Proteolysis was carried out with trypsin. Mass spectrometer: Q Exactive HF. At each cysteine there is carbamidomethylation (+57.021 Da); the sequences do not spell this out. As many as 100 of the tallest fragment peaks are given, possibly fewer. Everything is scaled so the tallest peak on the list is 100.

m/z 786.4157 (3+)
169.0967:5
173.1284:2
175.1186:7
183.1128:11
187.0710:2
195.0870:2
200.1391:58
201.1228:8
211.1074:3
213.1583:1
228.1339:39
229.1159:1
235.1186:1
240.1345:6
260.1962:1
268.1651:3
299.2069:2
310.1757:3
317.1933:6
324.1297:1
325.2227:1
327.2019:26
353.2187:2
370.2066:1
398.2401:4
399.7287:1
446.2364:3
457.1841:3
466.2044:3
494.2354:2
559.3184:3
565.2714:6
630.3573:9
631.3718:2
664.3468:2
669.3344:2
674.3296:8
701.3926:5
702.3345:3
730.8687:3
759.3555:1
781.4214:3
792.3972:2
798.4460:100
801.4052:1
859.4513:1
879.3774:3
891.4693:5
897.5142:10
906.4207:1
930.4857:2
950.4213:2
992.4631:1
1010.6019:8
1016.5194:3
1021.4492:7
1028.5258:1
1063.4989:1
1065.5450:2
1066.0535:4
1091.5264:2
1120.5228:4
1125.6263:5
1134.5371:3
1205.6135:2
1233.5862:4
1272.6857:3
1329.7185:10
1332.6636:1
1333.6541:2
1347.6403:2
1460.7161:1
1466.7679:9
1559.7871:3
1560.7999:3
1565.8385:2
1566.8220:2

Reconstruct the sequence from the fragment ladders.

Precursor m/z = 786.4157, charge = 3+, neutral mass = 2356.225 Da.

y series read C-terminus first; origin at water plus a proton (19.018):
y1 175.1186: +156.1008 = R
y3 317.1933: +142.0747 = maybe A + A
y4 446.2364: +129.0431 = E
y5 559.3184: +113.0820 = L/I
y6 630.3573: +71.0389 = A
y7 701.3926: +71.0353 = A
y8 798.4460: +97.0534 = P
y9 897.5142: +99.0682 = V
y10 1010.6019: +113.0877 = L/I
y11 1125.6263: +115.0244 = D
y12 1272.6857: +147.0594 = F
y13 1329.7185: +57.0328 = G
y14 1466.7679: +137.0494 = H
y15 1565.8385: +99.0706 = V
Last y ion to MH+: 791.39 = a gap (residues unknown)

b series, N-terminal end first, starting from the mass of a proton (1.007):
b2 228.1339: +227.1266 = tentatively A + R, or L/I + N, or Q + V, order unknown
b3 327.2019: +99.0680 = V
b4 398.2401: +71.0382 = A
b? 792.3972: +394.1571 = a gap (residues unknown)
b? 891.4693: +99.0721 = V
b? 1028.5258: +137.0565 = H
b? 1347.6403: +319.1145 = a gap (residues unknown)
b? 1460.7161: +113.0758 = L/I
b? 1559.7871: +99.0710 = V

Reading, N- to C-terminus: [gap 227.1266]VA[gap 394.1571]VHGFDLVPAALE[gap 142.0747]R (unresolved stretches are given as masses). L = Leu or Ile.

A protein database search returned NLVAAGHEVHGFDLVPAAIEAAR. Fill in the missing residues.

Gap 227.1266 -> NL (227.127)
Gap 394.1571 -> AGHE (394.160)
Gap 142.0747 -> AA (142.074)
Total: 2356.229 Da calculated, 2356.225 Da from the precursor.

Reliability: 99%
Identified fragments:
| m/z | ion |
|---|---|
| 175.1186 | y1 |
| 317.1933 | y3 |
| 446.2364 | y4 |
| 559.3184 | y5 |
| 630.3573 | y6 |
| 701.3926 | y7 |
| 798.4460 | y8 |
| 399.7287 | y8++ |
| 897.5142 | y9 |
| 1010.6019 | y10 |
| 1125.6263 | y11 |
| 1272.6857 | y12 |
| 1329.7185 | y13 |
| 1466.7679 | y14 |
| 1565.8385 | y15 |
| 1065.5450 | y21++ |
| 228.1339 | b2 |
| 327.2019 | b3 |
| 398.2401 | b4 |
| 792.3972 | b8 |
| 891.4693 | b9 |
| 1028.5258 | b10 |
| 1347.6403 | b13 |
| 674.3296 | b13++ |
| 1460.7161 | b14 |
| 730.8687 | b14++ |
| 1559.7871 | b15 |
| 781.4214 | y8-NH3 |
| 211.1074 | b2-NH3 |
| 310.1757 | b3-NH3 |
| 200.1391 | a2 |
| 299.2069 | a3 |
| 169.0967 | int PA |
| 195.0870 | int GH |
| 201.1228 | int EV-CO |
| 213.1583 | int LV |
| 229.1159 | int EV |
| 240.1345 | int PAA |
| 268.1651 | int VPA |
| 324.1297 | int GHE |
| 353.2187 | int PAAI |
| 457.1841 | int HGFD |
| 1066.0535 | y21++ 13C |
| 1560.7999 | b15 13C |